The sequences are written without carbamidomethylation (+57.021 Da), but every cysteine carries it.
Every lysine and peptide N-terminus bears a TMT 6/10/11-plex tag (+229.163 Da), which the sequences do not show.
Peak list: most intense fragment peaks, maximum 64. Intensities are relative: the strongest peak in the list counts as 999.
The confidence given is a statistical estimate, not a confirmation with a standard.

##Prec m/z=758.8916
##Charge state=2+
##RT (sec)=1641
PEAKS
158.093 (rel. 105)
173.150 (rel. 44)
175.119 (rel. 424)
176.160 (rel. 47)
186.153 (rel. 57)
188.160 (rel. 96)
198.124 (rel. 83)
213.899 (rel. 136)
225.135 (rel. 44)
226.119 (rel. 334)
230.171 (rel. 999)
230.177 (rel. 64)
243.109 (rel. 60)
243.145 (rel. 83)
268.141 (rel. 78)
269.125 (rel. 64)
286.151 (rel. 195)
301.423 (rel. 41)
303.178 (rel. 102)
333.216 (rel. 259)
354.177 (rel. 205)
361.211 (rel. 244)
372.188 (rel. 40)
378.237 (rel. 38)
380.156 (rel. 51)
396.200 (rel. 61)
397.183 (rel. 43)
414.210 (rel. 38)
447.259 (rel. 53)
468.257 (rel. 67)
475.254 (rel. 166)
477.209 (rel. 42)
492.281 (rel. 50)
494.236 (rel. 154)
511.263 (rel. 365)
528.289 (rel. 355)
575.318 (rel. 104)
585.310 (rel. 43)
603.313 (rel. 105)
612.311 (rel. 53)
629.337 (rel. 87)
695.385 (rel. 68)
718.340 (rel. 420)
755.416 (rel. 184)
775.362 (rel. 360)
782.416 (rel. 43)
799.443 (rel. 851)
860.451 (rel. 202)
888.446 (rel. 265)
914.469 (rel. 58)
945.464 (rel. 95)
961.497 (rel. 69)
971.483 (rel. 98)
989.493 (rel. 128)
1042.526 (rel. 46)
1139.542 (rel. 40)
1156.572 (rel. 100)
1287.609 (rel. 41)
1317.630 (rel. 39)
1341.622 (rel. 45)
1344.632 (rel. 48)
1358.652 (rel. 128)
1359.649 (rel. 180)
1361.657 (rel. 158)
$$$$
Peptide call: MNQDGLTPQQR
Chance of being right: 99%
PTMs: only the fixed ones | Chemical formula: C59[13C]4H106N19[15N]O21S | Calculated monoisotopic mass: 1515.7667 Da | Mass error: +1.3 ppm | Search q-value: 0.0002 | Species: Mus musculus | Order not shown by the fragments: P8-Q9
Matched peaks:
y1	175.12
y2	303.18
y4	528.29
y5	629.34
y7	799.44
y8	914.47
y9	1042.53
y10	1156.57
b1	361.21
b2	475.25
b3	603.31
b4	718.34
b5	775.36
b6	888.45
b7	989.49
y1-NH3	158.09
y2-NH3	286.15
y3-NH3	414.21
y4-NH3	511.26
y5-NH3	612.31
y7-NH3	782.42
y10-NH3	1139.54
b7-H2O	971.48
a1	333.22
a2	447.26
a3	575.32
a6	860.45
a7	961.50
int. PQ-CO	198.12
int. PQ	226.12
int. NQ	243.11
int. PQQ	354.18
tag ion	230.17

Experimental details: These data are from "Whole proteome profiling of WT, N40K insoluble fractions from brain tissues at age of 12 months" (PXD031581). The origin of the sample is Mus musculus. Enzyme: trypsin. Fragmentation was carried out by HCD, with Q Exactive HF as the instrument.